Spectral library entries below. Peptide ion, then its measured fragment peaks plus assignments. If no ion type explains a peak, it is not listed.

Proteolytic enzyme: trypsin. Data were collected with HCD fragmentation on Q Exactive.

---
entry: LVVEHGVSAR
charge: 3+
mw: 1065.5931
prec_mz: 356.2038
peaks:
- [86.0967, 100, "L/I immonium"]
- [110.0711, 16, "H immonium"]
- [171.1485, 7, "VV-CO internal"]
- [175.1183, 8, "y1+"]
- [185.1640, 29, "a2+"]
- [199.1430, 5, "VV internal"]
- [213.1583, 5, "b2+"]
- [249.0969, 3, "EH-H2O internal"]
- [267.1081, 4, "EH internal"]
- [313.6704, 53, "y6++"]
- [333.1849, 5, "y3+"]
- [366.1754, 4, "VEH internal"]
- [369.1863, 15, "y7-H2O++"]
- [378.1909, 11, "y7++"]
- [427.7252, 25, "y8++"]
- [432.2535, 4, "y4+"]
- [477.2589, 13, "y9++"]
- [489.2761, 24, "y5+"]
- [626.3340, 13, "y6+"]
- [755.3740, 7, "y7+"]
Probability: 99%